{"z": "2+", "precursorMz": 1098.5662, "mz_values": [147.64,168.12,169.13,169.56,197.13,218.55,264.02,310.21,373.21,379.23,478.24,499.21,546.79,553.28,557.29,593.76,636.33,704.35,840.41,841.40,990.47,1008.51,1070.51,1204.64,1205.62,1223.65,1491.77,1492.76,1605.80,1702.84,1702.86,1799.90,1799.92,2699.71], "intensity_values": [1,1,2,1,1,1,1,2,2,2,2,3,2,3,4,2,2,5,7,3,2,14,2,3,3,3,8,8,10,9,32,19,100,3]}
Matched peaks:
y8: 1008.51
b14: 1702.84
y15: 1799.90
First choice: WPLLGMFLETYGFFSLFK
How sure: low
Precursor neutral mass: 2195.118 Da

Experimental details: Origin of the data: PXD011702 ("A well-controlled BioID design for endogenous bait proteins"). Organism(s): Homo sapiens. HCT116 cells, doxorubicin 1 µM and biotin 50 µM for 24 h, RIPA lysis, streptavidin bead enrichment of biotinylated proteins, on-bead trypsin digestion, label-free LC-MS/MS on Q Exactive (HCD). The sample: strain: HCT116; material: cells; treatment: doxorubicin and biotin; dose: doxorubicin 1 µM; biotin 50 µM; time: 24 h; medium: McCoy's 5A with dialyzed FBS; extract: streptavidin enrichment of biotinylated proteins. Proteins were digested with trypsin. Data acquired on Q Exactive. Peaks come from MaxQuant's processed lists, in which most multiply charged fragments are given as 1+.